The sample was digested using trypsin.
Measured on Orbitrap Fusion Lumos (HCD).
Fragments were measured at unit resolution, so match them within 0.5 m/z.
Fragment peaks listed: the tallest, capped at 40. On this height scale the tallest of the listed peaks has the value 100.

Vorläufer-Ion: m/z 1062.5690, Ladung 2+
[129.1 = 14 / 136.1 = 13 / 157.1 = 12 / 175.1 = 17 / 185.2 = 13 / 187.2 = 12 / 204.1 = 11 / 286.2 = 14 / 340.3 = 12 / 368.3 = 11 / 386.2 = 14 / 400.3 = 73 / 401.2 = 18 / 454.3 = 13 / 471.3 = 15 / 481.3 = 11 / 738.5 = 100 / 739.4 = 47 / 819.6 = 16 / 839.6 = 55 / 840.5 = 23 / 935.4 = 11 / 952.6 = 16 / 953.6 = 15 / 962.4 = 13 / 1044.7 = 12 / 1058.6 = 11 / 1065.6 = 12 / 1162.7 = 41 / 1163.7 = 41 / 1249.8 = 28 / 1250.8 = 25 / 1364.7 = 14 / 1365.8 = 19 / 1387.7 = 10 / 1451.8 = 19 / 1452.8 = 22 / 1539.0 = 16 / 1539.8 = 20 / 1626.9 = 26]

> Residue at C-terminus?
The residue is arginine (R).

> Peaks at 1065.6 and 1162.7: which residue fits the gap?
Difference 97.1, in line with proline (P) (residue mass 97.1).

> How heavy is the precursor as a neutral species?
That works out to 2123.123 Da: (m/z − 1.00728) × 2.

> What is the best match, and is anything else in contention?
ALGGSLSSSDSPLLTPLQPGAR (prob. 0.99)

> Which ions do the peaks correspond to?
157.1: a2 or y1-H2O | 175.1: y1 | 185.2: b2 | 286.2: y3-NH3 | 368.3: b5-H2O | 386.2: b5 | 400.3: y4 | 401.2: y4 isotope | 471.3: a6 | 481.3: b6-H2O | 738.5: y7 | 739.4: y7 isotope | 839.6: y8 | 840.5: y8 isotope | 952.6: y9 | 962.4: b11 | 1065.6: y10 | 1162.7: y11 | 1249.8: y12 | 1250.8: y12 isotope | 1364.7: y13 | 1451.8: y14 | 1452.8: y14 isotope | 1539.0: y15 | 1539.8: y15 isotope

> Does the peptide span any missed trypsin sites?
Zero missed sites.